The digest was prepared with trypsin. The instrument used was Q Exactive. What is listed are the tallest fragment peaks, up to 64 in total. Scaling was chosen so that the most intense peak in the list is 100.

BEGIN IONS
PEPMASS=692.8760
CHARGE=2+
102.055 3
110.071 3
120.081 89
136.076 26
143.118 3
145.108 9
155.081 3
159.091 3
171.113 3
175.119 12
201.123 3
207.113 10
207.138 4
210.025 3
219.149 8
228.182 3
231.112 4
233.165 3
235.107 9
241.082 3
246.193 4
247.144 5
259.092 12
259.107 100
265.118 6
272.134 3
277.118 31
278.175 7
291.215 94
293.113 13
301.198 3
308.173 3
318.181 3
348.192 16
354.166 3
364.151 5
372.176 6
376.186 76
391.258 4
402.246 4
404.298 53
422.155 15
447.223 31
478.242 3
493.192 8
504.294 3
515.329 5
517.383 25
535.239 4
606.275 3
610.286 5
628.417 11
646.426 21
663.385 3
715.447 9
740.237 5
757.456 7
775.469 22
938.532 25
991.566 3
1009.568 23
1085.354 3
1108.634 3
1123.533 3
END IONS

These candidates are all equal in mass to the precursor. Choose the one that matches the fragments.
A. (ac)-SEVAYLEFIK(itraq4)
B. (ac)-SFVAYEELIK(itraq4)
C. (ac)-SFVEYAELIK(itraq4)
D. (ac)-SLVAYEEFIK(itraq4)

Choose B, (ac)-SFVAYEELIK(itraq4). Matched fragment ions of the b and y series: 3 for A, 12 for B, 8 for C and 2 for D.

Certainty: very strong
Ion assignments: 291.215 [y1] | 404.298 [y2] | 517.383 [y3] | 646.426 [y4] | 775.469 [y5] | 938.532 [y6] | 1009.568 [y7] | 1108.634 [y8] | 277.118 [b2] | 376.186 [b3] | 447.223 [b4] | 610.286 [b5] | 628.417 [y4-H2O] | 757.456 [y5-H2O] | 991.566 [y7-H2O] | 259.107 [b2-H2O] | 102.055 [a1] | 348.192 [a3] | 143.118 [internal-VA-CO] | 171.113 [internal-VA] | 207.113 [internal-AY-CO] | 219.149 [internal-FV-CO] | 235.107 [internal-AY] | 241.082 [internal-EE-H2O] | 247.144 [internal-FV] | 259.092 [internal-EE] | 265.118 [internal-YE-CO] | 293.113 [internal-YE] | 318.181 [internal-FVA] | 354.166 [internal-EEL-H2O] | 364.151 [internal-AYE] | 372.176 [internal-EEL] | 422.155 [internal-YEE] | 493.192 [internal-AYEE] | 535.239 [internal-YEEL] | 120.081 [F immonium] | 136.076 [Y immonium] | 145.108 [tag ion]